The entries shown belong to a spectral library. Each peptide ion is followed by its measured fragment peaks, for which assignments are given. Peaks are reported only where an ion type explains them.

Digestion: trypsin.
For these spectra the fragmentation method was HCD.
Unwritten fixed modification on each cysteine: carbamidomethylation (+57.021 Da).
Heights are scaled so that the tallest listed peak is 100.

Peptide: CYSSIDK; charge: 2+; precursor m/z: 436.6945
84.08 53 K-NH3 immonium
86.10 86 L/I immonium
88.04 7 D immonium
129.10 100 y1-H2O
130.09 28 y1-NH3
133.04 43 a1
136.08 34 Y immonium
147.11 46 y1
262.14 42 y2
296.10 69 a2
324.10 8 b2
375.22 7 y3
427.69 7 precursor-H2O^2
462.25 11 y4
549.29 41 y5
712.35 12 y6
Assignment confidence: 0.99